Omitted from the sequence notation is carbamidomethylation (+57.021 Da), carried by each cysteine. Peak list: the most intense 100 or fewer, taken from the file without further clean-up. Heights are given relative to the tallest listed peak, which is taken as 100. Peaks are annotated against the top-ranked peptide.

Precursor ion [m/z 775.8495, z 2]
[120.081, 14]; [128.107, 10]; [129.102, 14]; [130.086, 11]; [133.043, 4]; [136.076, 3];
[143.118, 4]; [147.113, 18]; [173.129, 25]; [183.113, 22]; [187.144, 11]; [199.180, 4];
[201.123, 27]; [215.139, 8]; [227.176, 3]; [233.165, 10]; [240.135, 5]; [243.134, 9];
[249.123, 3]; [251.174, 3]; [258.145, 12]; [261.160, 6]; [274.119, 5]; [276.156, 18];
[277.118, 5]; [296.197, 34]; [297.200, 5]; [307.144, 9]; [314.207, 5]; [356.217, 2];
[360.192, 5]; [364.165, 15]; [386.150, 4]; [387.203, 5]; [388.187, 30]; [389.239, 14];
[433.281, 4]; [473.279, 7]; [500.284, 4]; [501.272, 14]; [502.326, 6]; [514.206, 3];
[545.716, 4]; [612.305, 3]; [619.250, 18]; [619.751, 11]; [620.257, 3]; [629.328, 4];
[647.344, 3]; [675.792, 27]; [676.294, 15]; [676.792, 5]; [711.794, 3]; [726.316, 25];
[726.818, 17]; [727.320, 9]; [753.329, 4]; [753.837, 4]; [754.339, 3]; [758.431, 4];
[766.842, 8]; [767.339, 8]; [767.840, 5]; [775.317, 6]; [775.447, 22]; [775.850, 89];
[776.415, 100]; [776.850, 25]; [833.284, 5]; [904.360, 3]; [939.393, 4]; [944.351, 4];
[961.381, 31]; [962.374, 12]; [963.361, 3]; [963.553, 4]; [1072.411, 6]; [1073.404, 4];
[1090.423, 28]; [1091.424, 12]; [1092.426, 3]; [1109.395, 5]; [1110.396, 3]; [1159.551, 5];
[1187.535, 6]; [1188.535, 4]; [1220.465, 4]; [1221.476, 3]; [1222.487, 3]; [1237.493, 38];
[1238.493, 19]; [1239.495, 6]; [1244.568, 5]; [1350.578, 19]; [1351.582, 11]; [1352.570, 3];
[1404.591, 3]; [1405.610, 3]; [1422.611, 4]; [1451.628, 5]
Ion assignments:
y1+ 147.113
y2+ 307.144
y3+ 364.165
y6+ 753.329
y7+ 904.360
y8+ 961.381
y9+ 1090.423
y9++ 545.716
y10+ 1237.493
y10++ 619.250
y11+ 1350.578
y11++ 675.792
y12+ 1451.628
y12++ 726.316
b2+ 201.123
b3+ 314.207
b6+ 647.344
b10+ 1187.535
b12+ 1404.591
y1-H2O+ 129.102
y1-NH3+ 130.086
y8-NH3+ 944.351
y9-H2O+ 1072.411
y10-NH3+ 1220.465
b2-H2O+ 183.113
b3-H2O+ 296.197
b6-H2O+ 629.328
a2+ 173.129
parent-H2O++ 766.842
parent-NH3++ 767.339
parent++ 775.850
internal TL-CO 187.144
internal TL 215.139
internal LF-CO 233.165
internal FE-CO 249.123
internal LF 261.160
internal FE 277.118
immonium F 120.081
immonium C(cam) 133.043
b3-H2O+ isotope 297.200
y10++ isotope 619.751
y10++ 2nd isotope 620.257
y11++ isotope 676.294
y11++ 2nd isotope 676.792
y12++ isotope 726.818
y12++ 2nd isotope 727.320
y6+ isotope 754.339
parent-NH3++ isotope 767.840
y9+ isotope 1091.424
y9+ 2nd isotope 1092.426
b10+ isotope 1188.535
y10-NH3+ isotope 1221.476
y10-NH3+ 2nd isotope 1222.487
y10+ isotope 1238.493
y10+ 2nd isotope 1239.495
y11+ isotope 1351.582
What it could be: {"VTLFEGENFQGCK plus a sodium ion in place of a proton (+21.982 Da), site not determined": "probable, 90%"}
Source protein: Beta-crystallin A2 (CRYBA2, P26444)

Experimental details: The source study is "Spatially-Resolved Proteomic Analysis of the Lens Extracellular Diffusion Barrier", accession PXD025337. Sample organism: Bos taurus. The study characterises proteins that may form the extracellular diffusion barrier in the bovine lens. Three regions of the lens cortex, defined by dye penetration, were isolated by laser capture microdissection. Soluble and insoluble protein fractions from each region were compared by quantitative proteomics. Digestion: trypsin. Fragment spectra were generated by HCD and measured on Q Exactive Plus.